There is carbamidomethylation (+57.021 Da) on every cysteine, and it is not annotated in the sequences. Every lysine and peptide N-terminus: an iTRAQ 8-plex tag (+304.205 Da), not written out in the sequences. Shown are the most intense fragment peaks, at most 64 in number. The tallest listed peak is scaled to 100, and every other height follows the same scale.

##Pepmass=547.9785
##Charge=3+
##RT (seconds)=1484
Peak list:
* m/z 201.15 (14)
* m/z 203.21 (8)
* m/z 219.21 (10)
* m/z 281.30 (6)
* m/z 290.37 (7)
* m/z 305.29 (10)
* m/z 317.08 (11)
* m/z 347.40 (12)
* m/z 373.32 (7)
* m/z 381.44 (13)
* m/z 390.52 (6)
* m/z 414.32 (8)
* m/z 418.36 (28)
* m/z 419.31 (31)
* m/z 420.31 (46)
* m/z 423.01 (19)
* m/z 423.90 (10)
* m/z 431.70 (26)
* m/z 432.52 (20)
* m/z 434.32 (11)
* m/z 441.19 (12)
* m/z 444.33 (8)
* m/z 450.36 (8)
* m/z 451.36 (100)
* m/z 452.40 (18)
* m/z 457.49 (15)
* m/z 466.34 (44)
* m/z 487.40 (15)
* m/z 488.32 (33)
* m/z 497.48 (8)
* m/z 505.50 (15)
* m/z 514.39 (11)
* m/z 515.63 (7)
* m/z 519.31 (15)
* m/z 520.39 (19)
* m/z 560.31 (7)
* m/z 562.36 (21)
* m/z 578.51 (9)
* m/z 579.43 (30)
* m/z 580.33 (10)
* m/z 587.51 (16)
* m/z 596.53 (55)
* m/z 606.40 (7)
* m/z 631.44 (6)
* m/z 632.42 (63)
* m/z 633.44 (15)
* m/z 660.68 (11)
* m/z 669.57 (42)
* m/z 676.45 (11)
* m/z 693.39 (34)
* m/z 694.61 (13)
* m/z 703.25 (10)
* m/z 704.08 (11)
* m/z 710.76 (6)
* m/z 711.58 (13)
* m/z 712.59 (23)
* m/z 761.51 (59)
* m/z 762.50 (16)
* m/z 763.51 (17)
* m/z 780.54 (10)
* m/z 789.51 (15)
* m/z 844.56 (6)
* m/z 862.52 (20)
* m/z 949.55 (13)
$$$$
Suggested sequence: DIVETSNQK
Estimated confidence: 99%
PTMs: only the fixed ones; Chemical formula: C56[13C]14H120N18[15N]2O24; Precursor mass error: -3.5 ppm; Source protein: Cap-specific mRNA (nucleoside-2'-O-)-methyltransferase 1 (Cmtr1, Q5U2Z5); Location: 114-122; Neutral mass: 1640.914 Da
What each peak is:
- y2(2+), 290.37
- y3(2+), 347.40
- b4(2+), 381.44
- b1, 420.31
- b5-H2O(2+), 423.01
- b5(2+), 431.70
- y1-NH3, 434.32
- y5(2+), 441.19
- y1, 451.36
- y1 isotope, 452.40
- b6-H2O(2+), 466.34
- y2-NH3, 562.36
- y2, 579.43
- y2 isotope, 580.33
- b8-H2O(2+), 587.51
- b8(2+), 596.53
- b3, 632.42
- b3 isotope, 633.44
- y3-NH3, 676.45
- y3, 693.39
- b4, 761.51
- b4 isotope, 762.50
- y4-NH3, 763.51
- y4, 780.54
- b5-H2O, 844.56
- b5, 862.52
- b6, 949.55

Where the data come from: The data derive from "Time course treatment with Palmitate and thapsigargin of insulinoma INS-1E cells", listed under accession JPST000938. The sample was obtained from Rattus rattus. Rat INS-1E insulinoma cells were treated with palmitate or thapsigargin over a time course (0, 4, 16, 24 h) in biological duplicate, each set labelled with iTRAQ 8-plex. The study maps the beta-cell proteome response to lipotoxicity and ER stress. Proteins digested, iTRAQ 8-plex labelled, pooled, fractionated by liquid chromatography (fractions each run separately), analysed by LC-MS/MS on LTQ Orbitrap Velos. The sample: material: INS-1E insulinoma cells; strain: INS-1E. Cleavage enzyme: trypsin. Instrument: LTQ Orbitrap Velos, CID. The fragment scans are low resolution (about ±0.5 m/z).